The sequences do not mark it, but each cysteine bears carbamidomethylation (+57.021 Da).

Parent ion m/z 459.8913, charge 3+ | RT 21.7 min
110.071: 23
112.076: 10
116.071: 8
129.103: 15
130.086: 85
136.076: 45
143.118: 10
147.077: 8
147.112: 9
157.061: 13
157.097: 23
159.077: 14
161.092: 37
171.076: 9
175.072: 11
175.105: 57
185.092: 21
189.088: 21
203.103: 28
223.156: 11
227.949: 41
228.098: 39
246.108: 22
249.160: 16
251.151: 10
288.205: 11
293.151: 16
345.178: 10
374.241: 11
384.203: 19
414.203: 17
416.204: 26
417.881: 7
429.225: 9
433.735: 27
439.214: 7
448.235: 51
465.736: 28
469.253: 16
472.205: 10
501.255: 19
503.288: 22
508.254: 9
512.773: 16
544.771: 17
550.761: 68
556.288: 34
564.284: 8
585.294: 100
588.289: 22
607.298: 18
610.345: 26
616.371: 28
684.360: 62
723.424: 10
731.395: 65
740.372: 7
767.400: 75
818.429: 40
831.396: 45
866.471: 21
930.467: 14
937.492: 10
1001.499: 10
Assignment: TTSSAVM(ox)VHCLR
Match confidence: very high, 99%
Close rivals: none in contention
Chemical formula: C55H96N18O19S2; Matched intensity: 52%; Cleavages seen: 9 of 11; Neutral mass: 1376.652 Da; Order not fixed by the main ion series: L11-R12
Peak assignments: {"585.294": "y4", "767.400": "y6-CH4SO", "684.360": "y5", "175.105": "a2", "448.235": "y3", "831.396": "y6", "228.098": "int(SSA-H2O)", "556.288": "y10-CH4SO 2+", "203.103": "b2", "465.736": "y7 2+", "433.735": "y7-CH4SO 2+", "416.204": "y6 2+", "110.071": "H immonium", "588.289": "y10 2+", "246.108": "int(SSA)", "866.471": "y7-CH4SO", "185.092": "b2-H2O", "501.255": "y8 2+", "384.203": "y6-CH4SO 2+", "544.771": "y9 2+", "512.773": "y9-CH4SO 2+", "293.151": "y4 2+", "469.253": "y8-CH4SO 2+", "930.467": "y7", "288.205": "y2", "345.178": "int(SSAV)", "1001.499": "y8"}

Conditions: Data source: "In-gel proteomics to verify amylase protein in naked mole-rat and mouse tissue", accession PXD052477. Species in the dataset: Mus musculus and Heterocephalus glaber. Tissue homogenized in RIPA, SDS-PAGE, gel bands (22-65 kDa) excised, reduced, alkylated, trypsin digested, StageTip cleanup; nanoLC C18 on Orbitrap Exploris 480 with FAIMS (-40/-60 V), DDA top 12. Sample conditions: extract: in-gel tryptic digest. The digesting enzyme was trypsin. The instrument was Orbitrap Exploris 480, and the fragmentation method was HCD.